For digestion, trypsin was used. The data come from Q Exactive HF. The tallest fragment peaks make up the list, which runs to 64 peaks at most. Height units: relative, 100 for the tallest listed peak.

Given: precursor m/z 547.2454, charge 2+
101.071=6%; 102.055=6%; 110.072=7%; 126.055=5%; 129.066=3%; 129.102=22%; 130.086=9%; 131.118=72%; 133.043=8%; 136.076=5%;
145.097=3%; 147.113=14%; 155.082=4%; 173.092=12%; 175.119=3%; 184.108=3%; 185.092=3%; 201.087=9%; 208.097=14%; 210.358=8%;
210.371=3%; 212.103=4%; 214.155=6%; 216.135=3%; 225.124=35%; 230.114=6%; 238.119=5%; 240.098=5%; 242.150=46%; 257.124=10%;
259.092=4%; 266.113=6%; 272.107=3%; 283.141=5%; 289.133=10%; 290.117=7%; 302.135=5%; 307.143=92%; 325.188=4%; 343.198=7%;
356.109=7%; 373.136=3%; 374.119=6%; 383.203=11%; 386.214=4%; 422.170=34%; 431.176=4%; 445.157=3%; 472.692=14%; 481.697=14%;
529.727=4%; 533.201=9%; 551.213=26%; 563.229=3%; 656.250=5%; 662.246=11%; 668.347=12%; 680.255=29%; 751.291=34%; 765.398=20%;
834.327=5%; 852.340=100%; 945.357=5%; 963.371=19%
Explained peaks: 101.071 Q immonium, 102.055 E immonium, 129.102 y1-H2O, 130.086 y1-NH3, 133.043 C(cam) immonium, 145.097 int(TA-CO), 147.113 y1, 155.082 int(TA-H2O), 173.092 int(TA), 201.087 int(AE), 212.103 int(QT-H2O), 214.155 a2, 225.124 b2-NH3, 230.114 int(QT), 242.150 b2, 259.092 int(EE), 289.133 y2-H2O, 290.117 y2-NH3, 302.135 int(TAE), 307.143 y2, 325.188 b3-H2O, 343.198 b3, 356.109 int(EED-H2O), 374.119 int(EED), 422.170 y3, 431.176 int(TAEE), 445.157 int(AEED), 481.697 y8-H2O++, 533.201 y4-H2O, 551.213 y4, 662.246 y5-H2O, 680.255 y5, 751.291 y6, 834.327 y7-H2O, 852.340 y7, 963.371 y8-NH3
Top candidate: LQTAEEDC(+57.02)K
Reliability: firm
Other contenders: none
PTMs: carbamidomethylation on C8 | Formula: C43H72N12O19S | Calculated mass: 1092.4757 Da | Mass error: +0.5 ppm | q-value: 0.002 | Precursor neutral mass: 1092.476 Da | Residues the ladder does not order: L1-Q2